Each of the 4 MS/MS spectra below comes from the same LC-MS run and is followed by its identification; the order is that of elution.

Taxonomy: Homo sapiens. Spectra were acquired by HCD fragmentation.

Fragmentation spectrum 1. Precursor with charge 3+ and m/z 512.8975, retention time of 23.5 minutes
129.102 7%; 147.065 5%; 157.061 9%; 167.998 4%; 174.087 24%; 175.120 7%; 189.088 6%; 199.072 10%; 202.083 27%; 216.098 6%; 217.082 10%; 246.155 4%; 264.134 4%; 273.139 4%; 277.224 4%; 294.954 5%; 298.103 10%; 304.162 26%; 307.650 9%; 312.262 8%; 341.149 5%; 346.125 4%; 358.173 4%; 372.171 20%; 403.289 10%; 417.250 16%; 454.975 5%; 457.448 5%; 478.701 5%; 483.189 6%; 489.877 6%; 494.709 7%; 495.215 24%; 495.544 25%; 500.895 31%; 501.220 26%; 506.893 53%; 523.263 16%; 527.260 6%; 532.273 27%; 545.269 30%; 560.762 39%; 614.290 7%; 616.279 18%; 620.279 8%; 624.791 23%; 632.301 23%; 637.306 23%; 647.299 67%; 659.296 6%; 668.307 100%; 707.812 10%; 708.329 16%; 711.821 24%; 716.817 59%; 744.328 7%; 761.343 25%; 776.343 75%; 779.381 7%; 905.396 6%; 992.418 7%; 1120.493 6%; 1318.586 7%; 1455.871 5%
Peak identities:
175.12	y1
264.13	b5-H2O^2
273.14	b5^2
304.16	y2
307.65	b6-H2O^2
346.13	int SEE
372.17	b7-H2O^2
417.25	y3
506.89	parent-H2O^3
527.26	b5-H2O
532.27	y4
545.27	b5
614.29	b6-H2O
632.30	b6
647.30	y5
761.34	b7
776.34	y6
992.42	y8
Shortlist:
1) KNSSQSEEDDIER | 99%
Elemental formula: C59H97N19O29 | Mass error: +0.5 ppm | Cleavages seen: 8 of 12

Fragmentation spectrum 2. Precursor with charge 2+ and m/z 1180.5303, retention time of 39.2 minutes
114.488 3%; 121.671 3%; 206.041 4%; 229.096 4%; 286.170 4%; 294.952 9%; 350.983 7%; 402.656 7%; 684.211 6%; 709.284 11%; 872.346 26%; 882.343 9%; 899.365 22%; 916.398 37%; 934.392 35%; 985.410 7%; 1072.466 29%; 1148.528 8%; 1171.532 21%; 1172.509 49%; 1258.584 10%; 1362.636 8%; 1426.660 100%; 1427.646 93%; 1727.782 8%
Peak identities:
709.28	y6
872.35	y7
916.40	b10-H2O
934.39	b10
1072.47	y9
1148.53	parent-CH4SO^2
1171.53	y10
1172.51	b13-NH3
1258.58	y11
1426.66	y13
Shortlist:
1) FSNNGNGGSVPASVSIYNGDM[+15.9949]EK | 90%
Elemental formula: C98H150N28O38S | Mass error: +3.1 ppm | Cleavages seen: 6 of 22

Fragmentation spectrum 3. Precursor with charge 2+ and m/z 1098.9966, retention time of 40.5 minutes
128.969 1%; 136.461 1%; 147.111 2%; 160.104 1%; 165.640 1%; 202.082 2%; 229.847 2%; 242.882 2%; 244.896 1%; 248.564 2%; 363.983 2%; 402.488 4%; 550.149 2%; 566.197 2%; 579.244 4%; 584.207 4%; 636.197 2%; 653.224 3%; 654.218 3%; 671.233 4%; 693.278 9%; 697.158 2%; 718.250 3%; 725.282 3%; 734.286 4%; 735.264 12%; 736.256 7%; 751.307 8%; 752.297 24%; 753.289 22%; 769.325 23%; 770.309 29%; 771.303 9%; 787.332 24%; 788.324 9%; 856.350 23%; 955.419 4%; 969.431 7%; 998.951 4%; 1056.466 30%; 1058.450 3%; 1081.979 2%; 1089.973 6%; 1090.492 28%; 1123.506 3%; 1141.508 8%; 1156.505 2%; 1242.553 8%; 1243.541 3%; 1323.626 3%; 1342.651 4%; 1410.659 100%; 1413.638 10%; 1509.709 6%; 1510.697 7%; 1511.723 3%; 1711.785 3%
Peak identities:
147.11	y1
202.08	b2
579.24	y5
584.21	b7-NH3
671.23	b8-NH3
693.28	y6
769.33	b9-H2O
770.31	b9-NH3
787.33	b9
856.35	y7
955.42	b11
969.43	y8
1056.47	y9
1089.97	parent-H2O^2
1090.49	parent-NH3^2
1123.51	b13-H2O
1141.51	b13
1242.55	y11
1323.63	b15-H2O
1410.66	y13
1509.71	y14
Shortlist:
1) SNNGNGGSVPASVSIYNGDMEK | 90%
Elemental formula: C89H141N27O36S | Mass error: +1.5 ppm | Cleavages seen: 10 of 21

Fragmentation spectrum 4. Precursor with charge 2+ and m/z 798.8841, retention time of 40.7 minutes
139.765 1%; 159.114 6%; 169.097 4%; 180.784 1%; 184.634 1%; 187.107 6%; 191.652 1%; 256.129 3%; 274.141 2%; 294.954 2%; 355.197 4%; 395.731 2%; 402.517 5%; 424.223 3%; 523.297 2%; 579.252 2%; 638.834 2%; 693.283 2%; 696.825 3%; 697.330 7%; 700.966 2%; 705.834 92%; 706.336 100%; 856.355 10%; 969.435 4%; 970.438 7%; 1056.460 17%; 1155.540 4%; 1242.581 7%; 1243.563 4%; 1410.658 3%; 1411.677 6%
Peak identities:
159.11	a2
169.10	b2-H2O
187.11	b2
256.13	int PAS
274.14	int SVS
355.20	b4
424.22	b5-H2O
523.30	b6-H2O
579.25	y5
693.28	y6
696.83	y13-H2O^2
697.33	y13-NH3^2
705.83	y13^2
706.34	y13^2 iso1
856.36	y7
969.44	y8
1056.46	y9
1155.54	y10
1242.58	y11
1410.66	y13
Shortlist:
1) SVPASVSIYNGDMEK | 99%
Elemental formula: C68H109N17O25S | Mass error: +2.2 ppm | Cleavages seen: 8 of 14